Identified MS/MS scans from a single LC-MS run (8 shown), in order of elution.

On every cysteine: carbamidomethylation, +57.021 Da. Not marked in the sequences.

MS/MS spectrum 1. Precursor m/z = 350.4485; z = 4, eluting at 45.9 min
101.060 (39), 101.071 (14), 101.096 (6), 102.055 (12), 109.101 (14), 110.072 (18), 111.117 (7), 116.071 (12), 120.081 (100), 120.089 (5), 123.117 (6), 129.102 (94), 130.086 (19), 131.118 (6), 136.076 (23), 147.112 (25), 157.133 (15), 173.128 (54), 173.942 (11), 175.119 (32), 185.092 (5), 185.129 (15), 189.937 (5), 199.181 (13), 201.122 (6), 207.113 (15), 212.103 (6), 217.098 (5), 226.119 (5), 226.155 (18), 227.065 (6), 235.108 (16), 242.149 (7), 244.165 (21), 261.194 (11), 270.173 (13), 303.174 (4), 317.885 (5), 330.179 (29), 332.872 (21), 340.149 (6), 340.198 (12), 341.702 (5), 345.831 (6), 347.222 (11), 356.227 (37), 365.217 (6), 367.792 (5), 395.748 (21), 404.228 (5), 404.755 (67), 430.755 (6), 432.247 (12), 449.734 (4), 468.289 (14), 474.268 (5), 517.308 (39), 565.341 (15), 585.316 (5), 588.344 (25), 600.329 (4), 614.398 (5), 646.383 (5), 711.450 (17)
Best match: FSLQDPPNKKPK - 0.99
Assignments: {"101.071": "imm Q", "120.081": "imm F", "129.102": "y1-H2O", "130.086": "y1-NH3", "147.112": "y1", "207.113": "a2", "217.098": "b2-H2O", "226.155": "y2-H2O", "235.108": "b2", "244.165": "y2", "270.173": "y7+++", "330.179": "b3-H2O", "340.198": "internal PNK", "356.227": "y6++", "404.755": "y7++", "468.289": "internal PNKK", "565.341": "internal PPNKK", "614.398": "y5", "711.450": "y6"}

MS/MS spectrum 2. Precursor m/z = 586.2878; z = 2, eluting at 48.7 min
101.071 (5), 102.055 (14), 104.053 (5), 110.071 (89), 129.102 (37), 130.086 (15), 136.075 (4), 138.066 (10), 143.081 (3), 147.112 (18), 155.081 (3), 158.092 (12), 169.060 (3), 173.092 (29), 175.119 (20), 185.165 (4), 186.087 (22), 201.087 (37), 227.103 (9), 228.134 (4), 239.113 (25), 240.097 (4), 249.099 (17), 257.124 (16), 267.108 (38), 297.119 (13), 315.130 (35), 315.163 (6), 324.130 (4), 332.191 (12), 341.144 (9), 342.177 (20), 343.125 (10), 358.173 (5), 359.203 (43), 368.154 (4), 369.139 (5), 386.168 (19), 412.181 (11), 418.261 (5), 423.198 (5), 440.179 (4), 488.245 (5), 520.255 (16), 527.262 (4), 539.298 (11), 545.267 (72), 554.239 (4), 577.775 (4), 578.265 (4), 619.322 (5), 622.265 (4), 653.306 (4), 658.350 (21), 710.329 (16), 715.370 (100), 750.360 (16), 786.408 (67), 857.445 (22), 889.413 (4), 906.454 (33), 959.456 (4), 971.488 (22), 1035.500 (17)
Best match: AENAAGIGEPSR - 0.99
Assignments: {"102.055": "imm E", "143.081": "internal AA", "158.092": "y1-NH3", "173.092": "a2", "175.119": "y1", "186.087": "internal NA", "201.087": "b2", "227.103": "internal EP", "228.134": "internal GIG", "257.124": "internal NAA", "297.119": "b3-H2O", "315.130": "b3", "342.177": "y3-NH3", "358.173": "a4", "359.203": "y3", "368.154": "b4-H2O", "369.139": "b4-NH3", "386.168": "b4", "440.179": "b5-NH3", "488.245": "y4", "527.262": "y5-H2O", "545.267": "y5", "577.775": "precursor-NH3++", "658.350": "y6", "715.370": "y7", "786.408": "y8", "857.445": "y9", "971.488": "y10"}

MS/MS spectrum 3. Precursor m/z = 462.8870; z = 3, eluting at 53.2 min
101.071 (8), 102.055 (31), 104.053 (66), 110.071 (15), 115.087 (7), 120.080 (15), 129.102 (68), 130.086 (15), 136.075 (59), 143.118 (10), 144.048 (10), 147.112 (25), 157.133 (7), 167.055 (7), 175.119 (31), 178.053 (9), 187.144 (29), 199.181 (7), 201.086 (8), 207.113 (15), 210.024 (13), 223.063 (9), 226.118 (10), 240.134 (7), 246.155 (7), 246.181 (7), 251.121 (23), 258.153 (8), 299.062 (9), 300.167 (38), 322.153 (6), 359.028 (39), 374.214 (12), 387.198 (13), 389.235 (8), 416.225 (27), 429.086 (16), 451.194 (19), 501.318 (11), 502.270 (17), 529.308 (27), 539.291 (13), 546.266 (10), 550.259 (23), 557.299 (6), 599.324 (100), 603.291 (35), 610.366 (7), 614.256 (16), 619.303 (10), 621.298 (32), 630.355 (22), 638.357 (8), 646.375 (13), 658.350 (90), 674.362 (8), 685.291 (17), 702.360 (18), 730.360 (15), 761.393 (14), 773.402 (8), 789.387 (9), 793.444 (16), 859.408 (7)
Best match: RM(ox)IEGVAYEM(ox)R - 0.99
Assignments: {"102.055": "imm E", "104.053": "imm M", "136.075": "imm Y", "175.119": "y1", "258.153": "y2-CH4SO", "322.153": "y2", "387.198": "b7++", "389.235": "a3", "451.194": "y3", "539.291": "b5-CH4SO", "546.266": "b4", "550.259": "y4-CH4SO", "603.291": "b5", "614.256": "y4", "621.298": "y5-CH4SO", "638.357": "b6-CH4SO", "674.362": "a6", "685.291": "y5", "702.360": "b6", "773.402": "b7"}
Likely co-fragmented peptide: RASTIEMPQQAR, charge 3, m/z 463.24; its peaks: y2 246.155, y3 374.214, b4 416.225, y4 502.270, b5 529.308, y5 599.324, b6 658.350, y6 730.360, b7 789.387, y7 859.408

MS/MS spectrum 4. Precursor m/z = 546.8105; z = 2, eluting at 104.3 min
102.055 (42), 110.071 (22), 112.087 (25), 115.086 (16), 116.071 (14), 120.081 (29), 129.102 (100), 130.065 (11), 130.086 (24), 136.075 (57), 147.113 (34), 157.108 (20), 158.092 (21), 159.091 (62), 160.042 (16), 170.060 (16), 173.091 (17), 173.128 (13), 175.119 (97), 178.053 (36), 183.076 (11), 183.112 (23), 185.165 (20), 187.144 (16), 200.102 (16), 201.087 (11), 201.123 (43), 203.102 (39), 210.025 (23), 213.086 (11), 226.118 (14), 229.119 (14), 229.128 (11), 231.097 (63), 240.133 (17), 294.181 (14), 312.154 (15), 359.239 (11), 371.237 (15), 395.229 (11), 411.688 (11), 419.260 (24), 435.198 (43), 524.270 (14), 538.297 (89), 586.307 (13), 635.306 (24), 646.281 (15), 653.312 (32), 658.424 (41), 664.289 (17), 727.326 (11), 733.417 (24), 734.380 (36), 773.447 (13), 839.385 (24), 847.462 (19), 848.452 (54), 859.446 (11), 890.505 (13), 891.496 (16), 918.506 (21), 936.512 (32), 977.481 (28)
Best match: RYDLSVLAR - 0.99
Assignments: {"112.087": "imm R-NH3", "136.075": "imm Y", "157.108": "y1-H2O", "158.092": "y1-NH3", "175.119": "y1", "229.128": "y2-NH3", "359.239": "y3", "435.198": "b3", "538.297": "precursor-NH3++", "635.306": "b5", "658.424": "y6", "734.380": "b6", "773.447": "y7", "847.462": "b7", "890.505": "a8", "918.506": "b8", "936.512": "y8"}
Likely co-fragmented peptide: AEKDEPGAWEETFK, charge 3, m/z 546.25; its peaks: y1 147.113, b2 201.087, y2 294.181, y3 395.229, y4 524.270, y5 653.312, b7 727.326

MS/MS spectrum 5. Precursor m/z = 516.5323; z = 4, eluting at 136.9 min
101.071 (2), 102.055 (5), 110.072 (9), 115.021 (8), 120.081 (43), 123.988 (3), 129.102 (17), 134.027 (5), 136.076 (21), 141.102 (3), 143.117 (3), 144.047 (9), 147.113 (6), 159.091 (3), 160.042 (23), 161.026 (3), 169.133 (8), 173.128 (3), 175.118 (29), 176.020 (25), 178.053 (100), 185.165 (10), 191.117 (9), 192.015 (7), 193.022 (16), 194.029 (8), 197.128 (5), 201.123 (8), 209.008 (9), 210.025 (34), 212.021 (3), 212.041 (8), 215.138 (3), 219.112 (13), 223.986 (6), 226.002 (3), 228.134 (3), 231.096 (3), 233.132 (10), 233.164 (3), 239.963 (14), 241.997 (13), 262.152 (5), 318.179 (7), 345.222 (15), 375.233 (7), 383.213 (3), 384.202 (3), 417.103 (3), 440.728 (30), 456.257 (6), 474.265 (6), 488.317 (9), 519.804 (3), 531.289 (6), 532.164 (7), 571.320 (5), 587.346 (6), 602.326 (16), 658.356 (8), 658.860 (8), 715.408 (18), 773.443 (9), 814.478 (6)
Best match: M(ox)IGGLFIYNHKGEVLISR - 0.90
Assignments: {"102.055": "imm E", "110.072": "imm H", "120.081": "imm F", "136.076": "imm Y", "175.118": "y1", "197.128": "b2-CH4SO", "228.134": "internal IGG", "233.132": "a2", "262.152": "y2", "318.179": "internal GLF", "375.233": "y3", "488.317": "y4", "519.804": "y9++", "571.320": "b6-CH4SO", "658.356": "y11++", "658.860": "y11++ M+1", "773.443": "y7"}

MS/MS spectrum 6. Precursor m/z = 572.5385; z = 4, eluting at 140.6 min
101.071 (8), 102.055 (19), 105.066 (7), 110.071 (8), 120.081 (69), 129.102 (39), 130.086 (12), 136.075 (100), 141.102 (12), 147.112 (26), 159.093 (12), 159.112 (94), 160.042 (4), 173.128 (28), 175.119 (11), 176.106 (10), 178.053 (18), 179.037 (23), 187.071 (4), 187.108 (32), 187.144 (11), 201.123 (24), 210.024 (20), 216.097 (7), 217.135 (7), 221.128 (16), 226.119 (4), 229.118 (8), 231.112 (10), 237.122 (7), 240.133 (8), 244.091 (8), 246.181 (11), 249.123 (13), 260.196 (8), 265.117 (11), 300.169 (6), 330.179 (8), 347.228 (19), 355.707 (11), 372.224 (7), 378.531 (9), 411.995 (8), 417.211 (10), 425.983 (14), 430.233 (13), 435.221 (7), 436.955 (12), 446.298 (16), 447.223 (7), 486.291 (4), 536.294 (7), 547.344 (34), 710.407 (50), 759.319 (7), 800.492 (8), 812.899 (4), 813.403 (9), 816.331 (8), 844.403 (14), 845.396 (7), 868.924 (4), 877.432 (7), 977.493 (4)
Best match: SVFTVEGAEKEDEGVYTVTVK - 0.99
Assignments: {"102.055": "imm E", "120.081": "imm F", "129.102": "y1-H2O", "130.086": "y1-NH3", "136.075": "imm Y", "147.112": "y1", "159.112": "a2", "173.128": "internal TV-CO", "187.071": "internal EG", "187.108": "b2", "201.123": "internal TV", "221.128": "internal FT-CO", "229.118": "internal VE", "231.112": "internal FT-H2O", "237.122": "internal YT-CO", "246.181": "y2", "249.123": "internal FT", "265.117": "internal YT", "347.228": "y3", "355.707": "y6++", "417.211": "b4-H2O", "435.221": "b4", "446.298": "y4", "547.344": "y5", "710.407": "y6", "812.899": "y15++", "868.924": "y16-NH3++", "877.432": "y16++", "977.493": "y18++"}

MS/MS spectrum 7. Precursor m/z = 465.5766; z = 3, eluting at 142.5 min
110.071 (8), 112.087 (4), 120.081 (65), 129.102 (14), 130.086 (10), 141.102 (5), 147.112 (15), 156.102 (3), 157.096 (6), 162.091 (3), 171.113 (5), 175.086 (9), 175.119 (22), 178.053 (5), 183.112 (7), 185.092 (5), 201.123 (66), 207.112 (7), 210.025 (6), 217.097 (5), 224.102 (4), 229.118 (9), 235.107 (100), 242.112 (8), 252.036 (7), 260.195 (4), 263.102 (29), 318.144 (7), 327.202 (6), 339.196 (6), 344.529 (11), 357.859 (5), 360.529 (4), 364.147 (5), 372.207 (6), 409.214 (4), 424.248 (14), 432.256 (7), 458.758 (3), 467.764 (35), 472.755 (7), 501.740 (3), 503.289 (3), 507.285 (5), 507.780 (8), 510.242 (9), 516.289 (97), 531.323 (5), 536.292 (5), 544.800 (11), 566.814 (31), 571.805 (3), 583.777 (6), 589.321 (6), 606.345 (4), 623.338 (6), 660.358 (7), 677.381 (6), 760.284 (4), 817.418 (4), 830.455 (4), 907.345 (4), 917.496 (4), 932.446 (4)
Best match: DFTPSGIAGAFRR - 0.99
Assignments: {"112.087": "imm R-NH3", "120.081": "imm F", "157.096": "internal PS-CO", "171.113": "internal GI", "175.119": "y1", "185.092": "internal PS", "224.102": "internal PSG-H2O", "235.107": "a2", "242.112": "internal PSG", "263.102": "b2", "339.196": "y6++", "344.529": "y10+++", "364.147": "b3", "424.248": "y8++", "458.758": "y9-H2O++", "467.764": "y9++", "507.285": "y10-H2O++", "507.780": "y10-NH3++", "516.289": "y10++", "566.814": "y11++", "589.321": "y5-NH3", "606.345": "y5", "660.358": "y6-NH3", "677.381": "y6", "830.455": "y8-NH3", "917.496": "y9-NH3"}

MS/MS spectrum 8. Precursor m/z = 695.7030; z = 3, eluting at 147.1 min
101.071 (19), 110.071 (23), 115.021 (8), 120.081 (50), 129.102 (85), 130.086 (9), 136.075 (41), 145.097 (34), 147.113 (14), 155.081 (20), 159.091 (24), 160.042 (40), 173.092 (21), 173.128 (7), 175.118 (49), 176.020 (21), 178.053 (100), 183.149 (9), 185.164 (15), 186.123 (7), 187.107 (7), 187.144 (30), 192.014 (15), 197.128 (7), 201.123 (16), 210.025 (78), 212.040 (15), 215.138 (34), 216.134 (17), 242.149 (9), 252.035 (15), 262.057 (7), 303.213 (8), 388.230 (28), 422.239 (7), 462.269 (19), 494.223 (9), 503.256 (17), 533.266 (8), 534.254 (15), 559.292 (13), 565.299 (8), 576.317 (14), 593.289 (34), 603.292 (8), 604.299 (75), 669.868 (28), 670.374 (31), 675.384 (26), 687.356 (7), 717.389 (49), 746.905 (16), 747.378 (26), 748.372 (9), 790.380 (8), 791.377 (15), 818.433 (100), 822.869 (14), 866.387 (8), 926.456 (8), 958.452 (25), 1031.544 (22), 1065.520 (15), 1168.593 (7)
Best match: SKYDVPGPPLNVTITDVNR - 0.99
Assignments: {"136.075": "imm Y", "175.118": "y1", "216.134": "b2", "388.230": "y3", "422.239": "internal PPLN", "462.269": "internal PGPPL", "494.223": "b4", "503.256": "y4", "565.299": "a5", "593.289": "b5", "604.299": "y5", "669.868": "y12++", "670.374": "y12++ M+1", "717.389": "y6", "746.905": "y14++", "818.433": "y7", "1031.544": "y9", "1168.593": "b11"}

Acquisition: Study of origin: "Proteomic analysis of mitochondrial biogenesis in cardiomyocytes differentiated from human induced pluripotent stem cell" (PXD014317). Organisms in this study: Homo sapiens and Mus musculus. Conditions of this sample: material: heart; time: neonatal (postnatal day 1); extract: mitochondria-enriched protein extract. Proteins were digested with trypsin. The spectra were recorded on Q Exactive.